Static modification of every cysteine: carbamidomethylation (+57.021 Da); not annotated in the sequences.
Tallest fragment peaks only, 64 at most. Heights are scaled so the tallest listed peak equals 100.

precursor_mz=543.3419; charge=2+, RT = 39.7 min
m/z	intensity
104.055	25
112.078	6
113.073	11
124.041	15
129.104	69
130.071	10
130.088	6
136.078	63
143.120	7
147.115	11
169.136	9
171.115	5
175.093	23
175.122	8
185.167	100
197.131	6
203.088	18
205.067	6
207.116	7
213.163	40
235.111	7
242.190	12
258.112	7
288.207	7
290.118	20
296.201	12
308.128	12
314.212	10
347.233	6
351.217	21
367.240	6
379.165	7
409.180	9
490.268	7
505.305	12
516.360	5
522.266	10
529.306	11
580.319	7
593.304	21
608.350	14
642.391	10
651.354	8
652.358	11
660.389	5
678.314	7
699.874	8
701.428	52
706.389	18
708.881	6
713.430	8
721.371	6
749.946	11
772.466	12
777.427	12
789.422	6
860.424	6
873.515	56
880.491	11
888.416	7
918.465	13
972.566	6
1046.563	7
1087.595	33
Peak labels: 185.167 a(2) | 129.104 y(1)-H2O | 873.515 y(9) | 701.428 y(7) | 213.163 b(2) | 351.217 y(7)(2+) | 505.305 y(5) | 296.201 b(3)-H2O | 772.466 y(8) | 242.190 y(2)-H2O | 147.115 y(1) | 314.212 b(3) | 367.240 b(4)-H2O | 347.233 y(3) | 130.088 y(1)-NH3
Interpretation: LVTAPVGTSLK
Estimated confidence: secure
Modifications: none | Molecular formula: C49H88N12O15 | Explained intensity: 43% | Backbone bonds with an ion: 6 of 10 | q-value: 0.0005 | Residues whose order the peaks leave open: L1-V2, P5-V6, G7-T8, S9-L10
Likely co-fragmented peptide: GSYALALM[Oxidation]DK (2+), giving 308.128 b(3) | 379.165 b(4) | 409.180 y(3) | 522.266 y(4) | 593.304 y(5) | 706.389 y(6) | 777.427 y(7)

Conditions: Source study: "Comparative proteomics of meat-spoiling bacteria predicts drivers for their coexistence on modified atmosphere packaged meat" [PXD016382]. Enzyme used for proteolysis: trypsin. Setup: Q Exactive HF-X, HCD.